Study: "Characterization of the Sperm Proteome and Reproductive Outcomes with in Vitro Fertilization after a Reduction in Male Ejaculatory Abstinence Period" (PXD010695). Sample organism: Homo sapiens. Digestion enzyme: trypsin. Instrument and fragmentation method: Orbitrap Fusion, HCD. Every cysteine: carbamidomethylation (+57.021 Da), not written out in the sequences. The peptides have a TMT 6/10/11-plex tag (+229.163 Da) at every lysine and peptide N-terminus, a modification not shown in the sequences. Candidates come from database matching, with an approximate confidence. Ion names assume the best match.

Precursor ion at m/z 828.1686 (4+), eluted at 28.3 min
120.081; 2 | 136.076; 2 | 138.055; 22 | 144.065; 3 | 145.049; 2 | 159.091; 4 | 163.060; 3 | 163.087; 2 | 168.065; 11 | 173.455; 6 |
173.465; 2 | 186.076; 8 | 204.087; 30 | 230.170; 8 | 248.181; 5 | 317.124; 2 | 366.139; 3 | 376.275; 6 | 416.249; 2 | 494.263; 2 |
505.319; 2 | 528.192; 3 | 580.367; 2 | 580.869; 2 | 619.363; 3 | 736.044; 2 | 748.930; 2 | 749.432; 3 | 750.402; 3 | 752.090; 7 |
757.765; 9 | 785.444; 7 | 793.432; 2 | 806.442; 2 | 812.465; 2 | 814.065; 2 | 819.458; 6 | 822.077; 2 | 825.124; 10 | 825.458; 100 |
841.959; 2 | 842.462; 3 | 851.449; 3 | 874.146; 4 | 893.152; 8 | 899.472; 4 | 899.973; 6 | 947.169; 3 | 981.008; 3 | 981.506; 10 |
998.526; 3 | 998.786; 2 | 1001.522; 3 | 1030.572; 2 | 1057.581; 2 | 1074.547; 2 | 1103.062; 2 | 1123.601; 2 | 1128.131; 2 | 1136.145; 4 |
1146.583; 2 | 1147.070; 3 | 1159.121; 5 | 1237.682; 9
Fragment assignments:
mz,ion
376.275,y1
505.319,y2
619.363,y3
750.402,y4
851.449,y5
998.526,y6
416.249,b1
580.367,b6²⁺
819.458,y10-H2O²⁺
138.055,ox HexNAc fragment
144.065,ox HexNAc fragment
168.065,ox HexNAc-2H2O
186.076,ox HexNAc-H2O
204.087,ox HexNAc
366.139,ox HexHexNAc
528.192,ox Hex2HexNAc
757.765,Y0³⁺
825.458,Y1³⁺
874.146,Y1+Fuc³⁺
893.152,Y2³⁺
947.169,Y3³⁺
1136.145,Y0²⁺
1237.682,Y1²⁺
120.081,imm. F
159.091,imm. W
230.170,whole tag
580.869,b6²⁺ isotope
Putative peptide: WSLSVKN(HexNAc2Hex3Fuc1)FTMNEK
Probability: 90%
Modifications: an N-glycan of composition HexNAc2Hex3Fuc1 on N7 | Chemical formula: C135[13C]12H236N23[15N]3O56S | Calculated mass: 3308.6453 Da | Bonds covered: 8 of 12 | Residues the ladder does not order: S2-K6